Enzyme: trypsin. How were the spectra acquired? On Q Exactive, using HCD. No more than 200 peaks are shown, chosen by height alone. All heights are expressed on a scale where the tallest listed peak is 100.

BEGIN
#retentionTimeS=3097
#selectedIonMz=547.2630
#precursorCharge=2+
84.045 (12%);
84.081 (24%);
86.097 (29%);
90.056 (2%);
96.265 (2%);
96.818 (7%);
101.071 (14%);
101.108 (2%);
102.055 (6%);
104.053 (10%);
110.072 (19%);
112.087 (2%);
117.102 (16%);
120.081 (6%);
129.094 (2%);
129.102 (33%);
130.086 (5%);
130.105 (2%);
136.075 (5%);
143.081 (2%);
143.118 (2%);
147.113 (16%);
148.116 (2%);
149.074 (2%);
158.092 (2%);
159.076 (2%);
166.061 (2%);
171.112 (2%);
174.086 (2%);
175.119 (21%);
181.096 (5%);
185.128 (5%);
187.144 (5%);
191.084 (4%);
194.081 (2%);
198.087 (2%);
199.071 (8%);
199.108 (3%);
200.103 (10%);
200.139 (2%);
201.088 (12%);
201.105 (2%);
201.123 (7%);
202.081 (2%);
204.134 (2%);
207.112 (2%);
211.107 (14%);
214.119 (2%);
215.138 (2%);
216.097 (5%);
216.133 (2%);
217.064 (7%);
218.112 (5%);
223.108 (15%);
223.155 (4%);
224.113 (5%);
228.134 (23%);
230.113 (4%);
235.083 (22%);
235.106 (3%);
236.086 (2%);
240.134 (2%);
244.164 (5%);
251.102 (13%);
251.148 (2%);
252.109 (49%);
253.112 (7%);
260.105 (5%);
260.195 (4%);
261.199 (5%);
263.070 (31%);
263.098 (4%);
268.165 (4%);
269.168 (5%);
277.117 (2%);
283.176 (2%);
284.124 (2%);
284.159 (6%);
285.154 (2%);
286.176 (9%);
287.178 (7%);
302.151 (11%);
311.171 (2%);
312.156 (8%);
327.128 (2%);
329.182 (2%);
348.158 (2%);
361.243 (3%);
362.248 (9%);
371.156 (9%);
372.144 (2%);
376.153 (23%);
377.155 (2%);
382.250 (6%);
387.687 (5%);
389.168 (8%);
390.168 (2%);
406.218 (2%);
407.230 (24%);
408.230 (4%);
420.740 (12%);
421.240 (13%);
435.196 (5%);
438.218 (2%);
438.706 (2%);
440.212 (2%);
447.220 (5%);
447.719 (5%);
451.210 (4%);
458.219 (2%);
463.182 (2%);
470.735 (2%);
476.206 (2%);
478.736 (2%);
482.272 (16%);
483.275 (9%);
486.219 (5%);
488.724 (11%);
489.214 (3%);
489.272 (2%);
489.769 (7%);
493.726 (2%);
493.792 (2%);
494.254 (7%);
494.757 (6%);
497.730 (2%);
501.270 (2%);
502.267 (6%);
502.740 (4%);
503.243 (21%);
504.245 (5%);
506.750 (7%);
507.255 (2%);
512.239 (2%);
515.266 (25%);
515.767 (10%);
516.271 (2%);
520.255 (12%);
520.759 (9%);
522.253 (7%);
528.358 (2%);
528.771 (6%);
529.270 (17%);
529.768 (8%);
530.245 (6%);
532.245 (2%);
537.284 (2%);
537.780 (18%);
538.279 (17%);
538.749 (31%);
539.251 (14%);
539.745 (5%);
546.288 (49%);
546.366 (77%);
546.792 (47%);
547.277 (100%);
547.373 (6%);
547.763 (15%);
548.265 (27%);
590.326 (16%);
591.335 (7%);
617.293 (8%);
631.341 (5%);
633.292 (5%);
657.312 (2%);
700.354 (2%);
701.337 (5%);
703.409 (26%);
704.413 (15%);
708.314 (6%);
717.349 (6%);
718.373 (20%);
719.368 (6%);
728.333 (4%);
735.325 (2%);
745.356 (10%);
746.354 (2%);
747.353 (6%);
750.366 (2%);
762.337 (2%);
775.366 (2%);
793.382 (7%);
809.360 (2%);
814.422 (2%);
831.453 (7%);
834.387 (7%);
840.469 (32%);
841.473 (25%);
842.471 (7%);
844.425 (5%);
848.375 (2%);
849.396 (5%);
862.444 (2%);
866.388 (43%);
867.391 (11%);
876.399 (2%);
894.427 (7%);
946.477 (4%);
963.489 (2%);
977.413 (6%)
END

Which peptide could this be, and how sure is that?
VQGTGEDPYK
Posterior probability: 98%

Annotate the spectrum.
84.045 [imm(E-H2O)]; 84.081 [imm(K-NH3)]; 101.071 [imm(Q)]; 101.108 [imm(K)]; 102.055 [imm(E)]; 129.102 [y1-H2O]; 130.086 [y1-NH3]; 130.105 [y1-H2O isotope]; 136.075 [imm(Y)]; 147.113 [y1]; 148.116 [y1 isotope]; 200.139 [a2]; 211.107 [b2-NH3]; 228.134 [b2]; 285.154 [b3]; 407.230 [y3]; 408.230 [y3 isotope]; 488.724 [y9-H2O++]; 489.214 [y9-NH3++]; 497.730 [y9++]; 504.245 [y4-H2O]; 522.253 [y4]; 538.749 [p-NH3++]; 539.251 [p-NH3++ isotope]; 633.292 [y5-H2O]; 708.314 [y6]; 809.360 [y7]; 848.375 [y8-H2O]; 866.388 [y8]; 867.391 [y8 isotope]; 977.413 [y9-NH3]

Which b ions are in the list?
b2 and b3.

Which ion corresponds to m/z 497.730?
The ion at m/z 497.730 is y9++, corresponding to the last 9 residues (QGTGEDPYK), charge 2+.